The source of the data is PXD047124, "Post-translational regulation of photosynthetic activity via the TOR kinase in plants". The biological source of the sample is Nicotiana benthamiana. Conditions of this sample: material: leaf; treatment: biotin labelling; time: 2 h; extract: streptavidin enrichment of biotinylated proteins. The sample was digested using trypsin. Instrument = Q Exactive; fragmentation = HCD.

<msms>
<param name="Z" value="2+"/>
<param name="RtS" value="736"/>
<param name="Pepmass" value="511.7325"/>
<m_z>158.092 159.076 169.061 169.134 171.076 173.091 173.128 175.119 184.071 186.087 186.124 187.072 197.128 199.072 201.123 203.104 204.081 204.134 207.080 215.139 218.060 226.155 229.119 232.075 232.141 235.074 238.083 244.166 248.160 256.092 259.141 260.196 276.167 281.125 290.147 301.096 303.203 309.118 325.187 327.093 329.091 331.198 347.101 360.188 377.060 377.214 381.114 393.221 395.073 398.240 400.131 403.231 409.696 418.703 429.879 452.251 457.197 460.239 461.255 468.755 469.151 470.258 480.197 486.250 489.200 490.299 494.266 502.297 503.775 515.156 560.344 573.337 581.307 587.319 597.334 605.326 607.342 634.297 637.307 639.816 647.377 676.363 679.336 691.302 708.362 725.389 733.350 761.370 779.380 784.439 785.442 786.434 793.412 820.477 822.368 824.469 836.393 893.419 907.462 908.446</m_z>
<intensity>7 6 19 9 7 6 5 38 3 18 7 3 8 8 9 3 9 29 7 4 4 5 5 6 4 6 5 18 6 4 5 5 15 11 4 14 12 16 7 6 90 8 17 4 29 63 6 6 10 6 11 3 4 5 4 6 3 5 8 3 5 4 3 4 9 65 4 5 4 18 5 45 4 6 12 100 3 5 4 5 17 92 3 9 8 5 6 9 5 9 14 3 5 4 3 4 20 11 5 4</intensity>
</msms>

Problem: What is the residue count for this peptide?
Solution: It has 9 residues.

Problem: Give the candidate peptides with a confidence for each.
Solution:
  EGC[+57.0215]ADITTR, 99%

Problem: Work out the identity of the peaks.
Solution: y1 175.119 | y2 276.167 | y3 377.214 | y4 490.299 | y5 605.326 | y6 676.363 | y7 836.393 | y7++ 418.703 | y8 893.419 | b2 187.072 | b3 347.101 | y1-NH3 158.092 | y2-NH3 259.141 | y3-NH3 360.188 | y5-H2O 587.319 | y7-H2O++ 409.696 | b2-H2O 169.061 | b3-H2O 329.091 | b4-H2O 400.131 | b5-H2O 515.156 | a2 159.076 | int. IT-H2O 197.128 | int. DI-CO 201.123 | int. TT 203.104 | int. C[+57.0215]A-CO 204.081 | int. IT 215.139 | int. GC[+57.0215] 218.060 | int. DI 229.119 | int. C[+57.0215]A 232.075

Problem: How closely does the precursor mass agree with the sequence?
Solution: Compared with the calculated m/z (511.7322), the error amounts to +0.6 ppm.

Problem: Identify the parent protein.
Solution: Ferredoxin--nitrite reductase, chloroplastic (LOC104226228, A0A1U7WQE3, Nicotiana sylvestris), residues 160 to 168 (shared; other genes: 4).

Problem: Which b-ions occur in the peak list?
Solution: b2 and b3.